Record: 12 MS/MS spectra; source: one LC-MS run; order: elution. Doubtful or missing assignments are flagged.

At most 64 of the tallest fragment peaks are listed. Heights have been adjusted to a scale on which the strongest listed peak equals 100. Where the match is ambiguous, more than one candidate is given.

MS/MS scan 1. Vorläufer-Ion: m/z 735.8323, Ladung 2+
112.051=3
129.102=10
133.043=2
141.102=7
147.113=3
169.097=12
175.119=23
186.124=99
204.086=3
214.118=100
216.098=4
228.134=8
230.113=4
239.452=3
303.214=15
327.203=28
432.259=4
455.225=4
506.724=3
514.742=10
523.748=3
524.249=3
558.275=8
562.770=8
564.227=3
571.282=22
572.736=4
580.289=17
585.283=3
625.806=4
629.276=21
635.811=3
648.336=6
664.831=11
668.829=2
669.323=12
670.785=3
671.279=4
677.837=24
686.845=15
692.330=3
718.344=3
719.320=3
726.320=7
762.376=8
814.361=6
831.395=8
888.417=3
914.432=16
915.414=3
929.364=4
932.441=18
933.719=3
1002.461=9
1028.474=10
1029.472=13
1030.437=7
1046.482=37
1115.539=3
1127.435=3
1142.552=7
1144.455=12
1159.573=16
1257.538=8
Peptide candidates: {"NVINTS(+79.97)NSEEKR": "strong, 95%"}
Calculated monoisotopic mass: 1469.6512 Da
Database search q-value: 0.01
Source protein: Ankyrin repeat protein 1 (GL50803_0017551, A8BPT2)
Residues: 715-726
Organism: Giardia intestinalis
Identified fragments: 175.119 y1; 186.124 a2; 214.118 b2; 216.098 NT internal; 228.134 IN internal; 303.214 y2; 327.203 b3; 432.259 y3; 523.748 y9-H3PO4^2+; 524.249 y9-H3PO4^2+ 13C; 564.227 y9-NH3^2+; 572.736 y9^2+; 580.289 y10-H3PO4^2+; 629.276 y10^2+; 648.336 y5; 686.845 p-H3PO4^2+; 762.376 y6; 831.395 y7-H3PO4; 929.364 y7; 932.441 y8-H3PO4; 1030.437 y8; 1046.482 y9-H3PO4; 1127.435 y9-NH3; 1144.455 y9; 1159.573 y10-H3PO4; 1257.538 y10

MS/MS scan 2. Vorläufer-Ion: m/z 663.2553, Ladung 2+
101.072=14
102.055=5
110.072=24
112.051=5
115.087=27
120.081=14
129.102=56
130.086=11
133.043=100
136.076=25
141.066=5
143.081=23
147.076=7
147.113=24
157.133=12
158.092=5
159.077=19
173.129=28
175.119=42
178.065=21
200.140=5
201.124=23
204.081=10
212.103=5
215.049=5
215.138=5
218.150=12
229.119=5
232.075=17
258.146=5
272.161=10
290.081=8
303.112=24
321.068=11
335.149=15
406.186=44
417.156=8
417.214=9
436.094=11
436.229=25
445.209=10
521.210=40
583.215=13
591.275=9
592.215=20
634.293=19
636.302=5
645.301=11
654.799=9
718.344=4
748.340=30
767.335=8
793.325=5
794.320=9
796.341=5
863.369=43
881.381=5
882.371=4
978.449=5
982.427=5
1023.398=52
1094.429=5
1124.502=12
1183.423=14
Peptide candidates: {"AAC(+57.02)C(+57.02)DNLDAC(+57.02)R": "very strong, 99%"}
Calculated monoisotopic mass: 1324.4958 Da
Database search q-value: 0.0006
Source protein: Ankyrin repeat protein 3 (GL50803_0012139, A8B9H1)
Residues: 74-84
Organism: Giardia intestinalis
Termini: one end was not made by the enzyme
Identified fragments: 115.087 a2; 133.043 imm(C(cam)); 143.081 b2; 158.092 y1-NH3; 175.119 y1; 303.112 b3; 335.149 y2; 406.186 y3; 436.094 C(+57.02)C(+57.02)D internal; 521.210 y4; 583.215 y9-H2O^2+; 592.215 y9^2+; 634.293 y5; 748.340 y6; 863.369 y7; 1023.398 y8; 1183.423 y9

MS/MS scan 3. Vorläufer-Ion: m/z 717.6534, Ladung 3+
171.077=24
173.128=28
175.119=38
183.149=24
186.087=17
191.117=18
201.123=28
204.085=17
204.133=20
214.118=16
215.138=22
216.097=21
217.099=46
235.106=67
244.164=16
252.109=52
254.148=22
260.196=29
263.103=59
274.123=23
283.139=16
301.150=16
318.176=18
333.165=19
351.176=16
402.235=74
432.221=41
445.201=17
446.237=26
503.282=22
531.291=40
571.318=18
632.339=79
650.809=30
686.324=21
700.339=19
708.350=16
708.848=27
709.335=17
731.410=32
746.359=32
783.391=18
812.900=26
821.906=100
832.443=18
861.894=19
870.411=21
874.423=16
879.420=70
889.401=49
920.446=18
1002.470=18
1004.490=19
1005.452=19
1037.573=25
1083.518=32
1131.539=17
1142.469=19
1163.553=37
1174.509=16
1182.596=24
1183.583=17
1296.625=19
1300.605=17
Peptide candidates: {"LC(+57.02)AGEWSSQEQQDQTPTGK selected as M+1": "strong, 90%"}
Calculated monoisotopic mass: 2148.9382 Da
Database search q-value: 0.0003
Source protein: Ankyrin repeat protein 1 (GL50803_0014872, A8B7P9)
Residues: 862-880
Organism: Giardia intestinalis
Identified fragments: 204.133 y2; 274.123 b2; 402.235 y4; 503.282 y5; 746.359 y7; 874.423 y8; 1002.470 y9; 1131.539 y10

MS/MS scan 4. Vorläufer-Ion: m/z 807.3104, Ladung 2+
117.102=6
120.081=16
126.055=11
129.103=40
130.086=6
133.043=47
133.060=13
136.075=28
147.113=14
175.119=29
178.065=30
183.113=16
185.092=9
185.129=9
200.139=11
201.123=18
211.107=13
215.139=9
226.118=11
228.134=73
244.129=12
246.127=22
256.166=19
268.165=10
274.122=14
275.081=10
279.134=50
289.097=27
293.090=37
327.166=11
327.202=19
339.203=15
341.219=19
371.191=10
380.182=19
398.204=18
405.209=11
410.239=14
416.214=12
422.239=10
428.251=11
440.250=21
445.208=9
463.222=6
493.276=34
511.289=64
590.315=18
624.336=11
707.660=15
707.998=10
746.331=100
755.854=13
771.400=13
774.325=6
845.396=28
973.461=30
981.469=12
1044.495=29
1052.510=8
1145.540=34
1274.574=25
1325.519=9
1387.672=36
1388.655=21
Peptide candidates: {"C(+57.02)QC(+57.02)DYLHSGSLC(+57.02)N": "weak, 50%"}
Identified fragments: 133.043 a1; 133.060 y1; 136.075 imm(Y); 275.081 y2-H2O; 289.097 b2; 293.090 y2; 774.325 y7; 1325.519 y11

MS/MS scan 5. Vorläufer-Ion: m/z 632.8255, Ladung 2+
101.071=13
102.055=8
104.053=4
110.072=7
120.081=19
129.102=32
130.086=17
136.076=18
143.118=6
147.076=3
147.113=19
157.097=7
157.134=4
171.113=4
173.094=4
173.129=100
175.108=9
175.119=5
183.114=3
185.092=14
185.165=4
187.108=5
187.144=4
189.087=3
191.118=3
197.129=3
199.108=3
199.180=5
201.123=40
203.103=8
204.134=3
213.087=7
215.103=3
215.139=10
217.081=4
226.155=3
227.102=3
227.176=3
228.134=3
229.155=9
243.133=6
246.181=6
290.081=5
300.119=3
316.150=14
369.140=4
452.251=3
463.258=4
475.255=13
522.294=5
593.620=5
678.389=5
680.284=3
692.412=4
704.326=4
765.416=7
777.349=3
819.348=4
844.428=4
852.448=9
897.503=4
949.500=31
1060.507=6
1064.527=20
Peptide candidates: {"TVDPSSGVFEVK": "very strong, 99%"}
Calculated monoisotopic mass: 1263.6347 Da
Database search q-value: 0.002
Source protein: Cytosolic heat shock protein 70 (GL50803_0088765, A8BCR6)
Residues: 213-224
Organism: Giardia intestinalis
Termini: one end was not made by the enzyme
Identified fragments: 102.055 imm(E); 120.081 imm(F); 129.102 y1-H2O; 130.086 y1-NH3; 147.113 y1; 157.097 GV internal; 173.129 a2; 183.114 b2-H2O; 185.092 PS internal; 187.108 VD-CO internal; 201.123 b2; 213.087 DP internal; 215.103 VD internal; 229.155 y2-NH3; 246.181 y2; 300.119 DPS internal; 316.150 b3; 475.255 y9^2+; 522.294 y4; 678.389 y6; 765.416 y7; 852.448 y8; 949.500 y9; 1064.527 y10

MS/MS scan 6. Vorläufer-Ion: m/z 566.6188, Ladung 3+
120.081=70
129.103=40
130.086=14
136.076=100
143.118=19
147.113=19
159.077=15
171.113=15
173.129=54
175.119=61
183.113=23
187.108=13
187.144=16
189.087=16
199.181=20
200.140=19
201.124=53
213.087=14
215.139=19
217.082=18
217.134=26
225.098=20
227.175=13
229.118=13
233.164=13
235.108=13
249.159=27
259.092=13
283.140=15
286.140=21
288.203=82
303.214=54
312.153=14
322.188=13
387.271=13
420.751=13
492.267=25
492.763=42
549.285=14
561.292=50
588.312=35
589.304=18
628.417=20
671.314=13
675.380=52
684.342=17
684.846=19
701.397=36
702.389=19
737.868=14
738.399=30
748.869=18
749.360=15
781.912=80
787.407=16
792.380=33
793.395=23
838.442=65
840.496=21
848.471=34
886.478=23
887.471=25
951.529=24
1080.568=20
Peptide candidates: {"LSESAEELYGSLDKR selected as M+1": "very strong, 99%"}
Calculated monoisotopic mass: 1695.8315 Da
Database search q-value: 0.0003
Source protein: Metalloendopeptidase (GL50803_009508, A8BNI1)
Residues: 1064-1078
Organism: Giardia intestinalis
Identified fragments: 136.076 imm(Y); 173.129 a2; 175.119 y1; 183.113 b2-H2O; 201.124 b2; 303.214 y2; 312.153 b3-H2O; 675.380 y6; 684.342 y12^2+; 684.846 y12^2+ 13C; 748.869 y13^2+; 792.380 y14^2+; 838.442 y7; 951.529 y8; 1080.568 y9

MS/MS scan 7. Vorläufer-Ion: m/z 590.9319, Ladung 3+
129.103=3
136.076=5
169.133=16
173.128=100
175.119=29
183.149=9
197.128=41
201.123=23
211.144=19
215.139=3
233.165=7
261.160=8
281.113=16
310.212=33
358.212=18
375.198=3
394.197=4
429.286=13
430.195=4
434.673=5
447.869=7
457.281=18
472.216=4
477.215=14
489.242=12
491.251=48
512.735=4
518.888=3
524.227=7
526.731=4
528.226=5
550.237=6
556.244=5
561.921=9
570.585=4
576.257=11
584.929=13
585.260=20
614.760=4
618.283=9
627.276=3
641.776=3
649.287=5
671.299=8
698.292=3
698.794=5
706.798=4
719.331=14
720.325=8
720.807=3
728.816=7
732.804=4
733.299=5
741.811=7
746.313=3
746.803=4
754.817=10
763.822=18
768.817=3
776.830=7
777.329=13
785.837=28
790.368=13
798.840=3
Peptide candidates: {"SLNDLETGIATENAER with a calcium ion in place of two protons (+37.947 Da); the site is not settled": "weak, 45%", "SLNDLETGLATENAER, carrying a calcium ion in place of two protons (+37.947 Da) at an undetermined site": "weak, 45%"}
Identified fragments for the leading candidate: 173.128 a2; 175.119 y1; 201.123 b2; 375.198 y3; 430.195 b4; 472.216 y4-NH3; 489.242 y4; 524.227 y14^3+; 561.921 y15^3+; 584.929 p-H2O^3+; 585.260 p-NH3^3+; 614.760 y11^2+; 618.283 y5; 671.299 y12^2+; 719.331 y6; 728.816 y13^2+; 776.830 y14-H2O^2+; 777.329 y14-NH3^2+; 785.837 y14^2+; 790.368 y7

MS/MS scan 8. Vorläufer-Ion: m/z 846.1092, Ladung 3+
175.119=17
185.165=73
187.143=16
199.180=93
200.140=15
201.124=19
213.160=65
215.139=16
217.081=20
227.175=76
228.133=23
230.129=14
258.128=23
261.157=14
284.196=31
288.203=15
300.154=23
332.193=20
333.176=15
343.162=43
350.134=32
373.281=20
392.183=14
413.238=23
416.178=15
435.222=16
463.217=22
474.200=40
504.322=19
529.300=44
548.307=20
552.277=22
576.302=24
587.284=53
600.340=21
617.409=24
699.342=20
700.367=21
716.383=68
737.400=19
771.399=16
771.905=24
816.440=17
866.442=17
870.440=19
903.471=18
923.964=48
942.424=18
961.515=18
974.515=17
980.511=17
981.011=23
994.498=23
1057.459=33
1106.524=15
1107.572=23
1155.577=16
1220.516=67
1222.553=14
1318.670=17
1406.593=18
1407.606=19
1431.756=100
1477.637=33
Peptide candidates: {"LLADYISEAQPNLLQEHAPVGEK selected as M+1": "very strong, 99%"}
Calculated monoisotopic mass: 2534.3017 Da
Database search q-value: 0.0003
Source protein: Ankyrin repeat protein 1 (GL50803_0017586, A8B4Q7)
Residues: 178-200
Organism: Giardia intestinalis
Identified fragments: 199.180 a2; 227.175 b2; 300.154 LAD internal; 333.176 y3; 350.134 ADY internal; 392.183 DYI internal; 413.238 b4; 416.178 SEAQ internal; 463.217 LADY internal; 529.300 y5; 548.307 a5; 576.302 b5; 600.340 y6; 716.383 y13^2+; 737.400 y7; 771.399 y14-H2O^2+; 771.905 y14-NH3^2+; 866.442 y8; 923.964 y17^2+; 980.511 y18^2+; 981.011 y18^2+ 13C; 994.498 y9; 1107.572 y10; 1431.756 y13

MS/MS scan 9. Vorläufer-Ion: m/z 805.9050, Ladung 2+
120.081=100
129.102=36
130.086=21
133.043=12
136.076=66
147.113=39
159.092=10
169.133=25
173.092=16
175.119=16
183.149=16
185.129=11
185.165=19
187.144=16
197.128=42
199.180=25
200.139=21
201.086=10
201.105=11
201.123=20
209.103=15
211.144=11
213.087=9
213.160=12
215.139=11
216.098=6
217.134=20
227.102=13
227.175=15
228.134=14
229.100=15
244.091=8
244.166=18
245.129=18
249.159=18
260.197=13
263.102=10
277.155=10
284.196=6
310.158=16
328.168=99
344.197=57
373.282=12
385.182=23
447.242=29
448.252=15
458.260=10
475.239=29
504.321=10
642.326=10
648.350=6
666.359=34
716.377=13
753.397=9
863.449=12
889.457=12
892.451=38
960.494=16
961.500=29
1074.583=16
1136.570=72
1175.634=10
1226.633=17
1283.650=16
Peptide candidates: {"MPVFPFPEPAIHATG": "strong, 90%"}
Calculated monoisotopic mass: 1609.7963 Da
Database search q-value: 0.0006
Source protein: Acetyl-CoA synthetase (GL50803_0013608, A0A644F3U0)
Residues: 430-444
Organism: Giardia intestinalis
Termini: one end was not made by the enzyme
Identified fragments: 120.081 imm(F); 201.105 a2; 229.100 b2; 310.158 b3-H2O; 328.168 b3; 344.197 PVF internal; 385.182 y4; 447.242 a4; 475.239 b4; 642.326 y12^2+; 648.350 y7-H2O; 666.359 y7; 892.451 y9; 1136.570 y11; 1226.633 b11; 1283.650 y12

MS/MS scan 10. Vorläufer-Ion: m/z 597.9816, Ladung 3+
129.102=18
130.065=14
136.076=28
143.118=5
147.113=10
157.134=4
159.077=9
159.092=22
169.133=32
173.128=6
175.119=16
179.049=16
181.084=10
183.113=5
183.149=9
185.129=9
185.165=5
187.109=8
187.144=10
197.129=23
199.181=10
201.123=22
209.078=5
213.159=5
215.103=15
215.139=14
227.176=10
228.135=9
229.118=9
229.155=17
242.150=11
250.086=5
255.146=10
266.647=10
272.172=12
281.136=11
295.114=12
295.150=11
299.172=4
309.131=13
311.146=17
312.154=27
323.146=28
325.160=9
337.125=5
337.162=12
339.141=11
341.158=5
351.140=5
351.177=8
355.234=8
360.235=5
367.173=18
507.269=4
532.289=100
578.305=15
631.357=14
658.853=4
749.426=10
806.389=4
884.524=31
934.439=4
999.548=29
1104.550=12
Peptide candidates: {"WSSLLVGLQEMADGKR selected as M+2": "moderate, 80%"}
Identified fragments: 159.092 imm(W); 175.119 y1; 360.235 y3; 658.853 y12^2+; 806.389 y7; 934.439 y8; 1104.550 y10

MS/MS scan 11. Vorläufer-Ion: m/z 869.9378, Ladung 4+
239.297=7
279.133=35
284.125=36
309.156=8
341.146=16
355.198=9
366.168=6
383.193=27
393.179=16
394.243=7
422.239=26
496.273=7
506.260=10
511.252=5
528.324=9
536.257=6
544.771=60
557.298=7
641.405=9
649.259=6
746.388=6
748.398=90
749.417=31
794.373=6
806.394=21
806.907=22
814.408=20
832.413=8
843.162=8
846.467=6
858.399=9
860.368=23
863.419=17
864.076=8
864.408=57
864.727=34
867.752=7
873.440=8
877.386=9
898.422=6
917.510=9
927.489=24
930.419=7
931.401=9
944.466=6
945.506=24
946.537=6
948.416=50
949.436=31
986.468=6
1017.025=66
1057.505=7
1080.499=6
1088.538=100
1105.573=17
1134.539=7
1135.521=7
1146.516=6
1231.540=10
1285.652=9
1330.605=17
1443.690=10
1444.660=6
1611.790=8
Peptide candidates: {"QFLEC(+57.02)QAAPGEVIPPNLPPESIPQDPYLAER selected as M+1": "strong, 90%"}
Calculated monoisotopic mass: 3474.7130 Da
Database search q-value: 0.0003
Source protein: Flagella associated protein (GL50803_0041512, A0A644FDU4)
Residues: 268-298
Organism: Giardia intestinalis
Identified fragments: 284.125 PGE internal; 309.156 PPN internal; 341.146 PQD internal; 383.193 PGEV internal; 422.239 IPPN internal; 496.273 PGEVI internal; 536.257 y9-NH3^2+; 544.771 y9^2+; 748.398 y6; 806.394 y14^2+; 860.368 b7-NH3; 863.419 y7; 877.386 b7; 930.419 b8-H2O; 931.401 b8-NH3; 948.416 b8; 1017.025 y18^2+; 1088.538 y9; 1231.540 b11; 1330.605 b12; 1443.690 b13; 1611.790 y14

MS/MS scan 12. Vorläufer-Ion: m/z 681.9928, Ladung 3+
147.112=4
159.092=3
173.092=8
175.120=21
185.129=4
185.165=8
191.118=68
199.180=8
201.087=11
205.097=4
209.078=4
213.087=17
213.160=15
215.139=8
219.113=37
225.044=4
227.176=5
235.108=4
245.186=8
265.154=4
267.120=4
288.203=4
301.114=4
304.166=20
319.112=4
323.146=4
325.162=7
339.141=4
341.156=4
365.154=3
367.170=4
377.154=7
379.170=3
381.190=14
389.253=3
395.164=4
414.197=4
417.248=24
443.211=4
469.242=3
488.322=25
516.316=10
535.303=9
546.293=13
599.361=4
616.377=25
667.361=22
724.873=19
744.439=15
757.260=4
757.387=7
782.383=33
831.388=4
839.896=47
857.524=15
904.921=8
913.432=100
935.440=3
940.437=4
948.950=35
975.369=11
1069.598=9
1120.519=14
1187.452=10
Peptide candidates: {"FAFDDDLEPDLQQSLLR with a sodium ion in place of a proton (+21.982 Da); the site is not settled": "strong, 90%"}
Source protein: Uncharacterized protein (GL50803_0016507, A8BA49)
Residues: 528-544
Organism: Giardia intestinalis
Identified fragments: 175.120 y1; 191.118 a2; 199.180 LL-CO internal; 213.087 PD internal; 219.113 b2; 227.176 LL internal; 288.203 y2; 488.322 y4; 535.303 y9^2+; 616.377 y5; 667.361 y11^2+; 724.873 y12^2+; 744.439 y6; 782.383 y13^2+; 831.388 y14-NH3^2+; 839.896 y14^2+; 857.524 y7; 904.921 y15-NH3^2+; 913.432 y15^2+; 940.437 y16-NH3^2+; 948.950 y16^2+; 975.369 b8; 1069.598 y9; 1187.452 b10

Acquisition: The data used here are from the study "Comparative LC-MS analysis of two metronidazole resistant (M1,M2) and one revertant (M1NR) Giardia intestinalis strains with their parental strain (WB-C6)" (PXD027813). Material from Giardia lamblia ATCC 50803 was analysed. Proteolytic enzyme: trypsin. Measured on Q Exactive Plus (HCD).